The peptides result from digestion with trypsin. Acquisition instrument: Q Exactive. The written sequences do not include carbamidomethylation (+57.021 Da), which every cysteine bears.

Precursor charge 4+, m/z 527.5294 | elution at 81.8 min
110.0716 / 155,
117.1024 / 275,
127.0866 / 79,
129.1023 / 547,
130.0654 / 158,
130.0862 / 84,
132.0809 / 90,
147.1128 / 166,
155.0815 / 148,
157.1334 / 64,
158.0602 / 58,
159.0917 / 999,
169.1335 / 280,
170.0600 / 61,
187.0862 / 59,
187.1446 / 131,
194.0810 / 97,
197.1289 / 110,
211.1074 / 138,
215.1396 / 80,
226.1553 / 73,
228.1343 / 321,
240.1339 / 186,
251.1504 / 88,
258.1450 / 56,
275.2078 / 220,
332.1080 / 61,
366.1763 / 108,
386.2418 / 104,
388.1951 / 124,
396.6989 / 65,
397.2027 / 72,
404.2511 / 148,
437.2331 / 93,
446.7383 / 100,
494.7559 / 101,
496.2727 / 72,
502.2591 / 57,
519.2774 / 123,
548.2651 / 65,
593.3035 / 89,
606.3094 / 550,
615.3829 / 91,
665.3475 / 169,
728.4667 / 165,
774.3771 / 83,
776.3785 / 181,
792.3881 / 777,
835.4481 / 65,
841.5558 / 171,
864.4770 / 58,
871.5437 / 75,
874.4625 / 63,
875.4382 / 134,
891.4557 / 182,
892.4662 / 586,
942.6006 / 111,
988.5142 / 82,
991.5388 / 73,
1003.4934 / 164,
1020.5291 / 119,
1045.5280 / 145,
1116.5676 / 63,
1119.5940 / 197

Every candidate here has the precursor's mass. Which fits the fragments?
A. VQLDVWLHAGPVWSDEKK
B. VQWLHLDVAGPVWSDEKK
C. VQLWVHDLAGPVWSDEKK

VQWLHLDVAGPVWSDEKK, listed as B. Per candidate, the matched b and y ions number 16 for A, 18 for B and 16 for C.

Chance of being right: 0.99
Peak annotations:
110.07 → immonium H
127.09 → internal GP-CO
129.10 → y1-H2O
130.09 → y1-NH3
147.11 → y1
155.08 → internal GP
159.09 → immonium W
169.13 → internal PV-CO
197.13 → internal PV
211.11 → b2-NH3
228.13 → b2
240.13 → internal EK-H2O
251.15 → internal LH
258.15 → internal EK
275.21 → y2
332.11 → internal SDE
366.18 → internal HLD
386.24 → y3-H2O
396.70 → y6++
404.25 → y3
437.23 → internal WLH
446.74 → b7++
494.76 → y8++
496.27 → b8++
519.28 → y4
606.31 → y5
774.38 → y6-H2O
792.39 → y6
864.48 → a7
874.46 → b7-H2O
875.44 → b7-NH3
891.46 → y7
892.47 → b7
988.51 → y8
991.54 → b8
1045.53 → y9
1116.57 → y10
1119.59 → b10